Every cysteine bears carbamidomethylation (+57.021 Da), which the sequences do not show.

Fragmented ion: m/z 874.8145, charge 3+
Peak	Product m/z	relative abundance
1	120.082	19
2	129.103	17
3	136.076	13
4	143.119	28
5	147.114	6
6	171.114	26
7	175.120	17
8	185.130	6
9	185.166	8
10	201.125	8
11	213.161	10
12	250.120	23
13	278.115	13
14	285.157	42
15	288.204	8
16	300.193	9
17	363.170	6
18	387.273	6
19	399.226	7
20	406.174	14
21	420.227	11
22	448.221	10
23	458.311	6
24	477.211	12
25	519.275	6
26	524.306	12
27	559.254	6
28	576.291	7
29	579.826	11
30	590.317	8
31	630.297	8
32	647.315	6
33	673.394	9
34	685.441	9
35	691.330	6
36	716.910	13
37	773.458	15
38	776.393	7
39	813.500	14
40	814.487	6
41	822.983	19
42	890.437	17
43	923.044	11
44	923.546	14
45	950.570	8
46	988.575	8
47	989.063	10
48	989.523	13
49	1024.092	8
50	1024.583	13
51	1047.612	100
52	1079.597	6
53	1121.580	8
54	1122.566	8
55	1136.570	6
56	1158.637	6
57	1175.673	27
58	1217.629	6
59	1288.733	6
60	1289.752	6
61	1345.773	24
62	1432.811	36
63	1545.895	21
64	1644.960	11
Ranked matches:
1. AVNYQAMSIVLSGIQPHQNLAVIR (confidence 0.99)
Precursor mass error: +4.0 ppm
Cleavages seen: 19 of 23
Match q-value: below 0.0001
Precursor neutral mass: 2621.422 Da
Peak annotations:
mz,ion
175.120,y1
288.204,y2
387.273,y3
458.311,y4
685.441,y6
813.500,y7
950.570,y8
1047.612,y9
524.306,y9^2+
1175.673,y10
1345.773,y12
673.394,y12^2+
1432.811,y13
716.910,y13^2+
1545.895,y14
773.458,y14^2+
1644.960,y15
822.983,y15^2+
923.044,y17^2+
988.575,y18^2+
1024.092,y19^2+
171.114,b2
285.157,b3
448.221,b4
647.315,b6
1158.637,y10-NH3
579.826,y10-NH3^2+
1079.597,y20-NH3^2+
559.254,b5-NH3
630.297,b6-NH3
143.119,a2
420.227,a4
185.130,LA internal
185.166,IV-CO internal
201.125,SI internal
213.161,IV internal
250.120,NY-CO internal
278.115,NY internal
300.193,SIV internal
363.170,YQA internal
406.174,NYQ internal
477.211,NYQA internal
136.076,Imm-Y
923.546,y17^2+ isotope

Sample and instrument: The origin of the sample is Arabidopsis thaliana. Recorded for this sample: strain: Col-0; genotype: wild type; material: seedlings (cotyledons); treatment: none (no lincomycin); time: 6 days after sowing; extract: soluble protein fraction. The protease here was trypsin. The peptides were measured on Q Exactive.